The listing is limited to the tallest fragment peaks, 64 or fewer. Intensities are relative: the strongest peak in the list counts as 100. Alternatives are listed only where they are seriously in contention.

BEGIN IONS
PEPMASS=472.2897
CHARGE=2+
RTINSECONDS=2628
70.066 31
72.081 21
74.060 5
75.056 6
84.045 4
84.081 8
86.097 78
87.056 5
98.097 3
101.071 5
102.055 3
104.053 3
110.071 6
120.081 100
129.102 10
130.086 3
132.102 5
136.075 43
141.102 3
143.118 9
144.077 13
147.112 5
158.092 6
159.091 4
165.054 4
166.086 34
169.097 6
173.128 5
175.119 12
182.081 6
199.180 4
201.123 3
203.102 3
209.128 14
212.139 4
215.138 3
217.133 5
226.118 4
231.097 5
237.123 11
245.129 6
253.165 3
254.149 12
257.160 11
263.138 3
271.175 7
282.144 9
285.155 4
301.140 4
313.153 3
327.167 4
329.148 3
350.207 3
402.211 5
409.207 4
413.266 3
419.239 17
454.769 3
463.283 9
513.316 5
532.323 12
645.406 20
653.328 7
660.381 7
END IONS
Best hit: [+57.0215]-QILLPFR
Reliability: possible, 50%
Also possible: -
Peak assignments: y1 at 175.12; y3 at 419.24; y4 at 532.32; y5 at 645.41; y3-NH3 at 402.21; b2-NH3 at 282.14; a1 at 158.09; a2 at 271.18; prec-H2O^2 at 463.28; internal PF-CO at 217.13; internal PF at 245.13; imm P at 70.07; imm Q-NH3 at 84.05; imm L/I at 86.10; imm Q at 101.07; imm F at 120.08

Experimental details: Sample details: material: liver. Proteins were proteolysed with trypsin. Fragmentation method: HCD.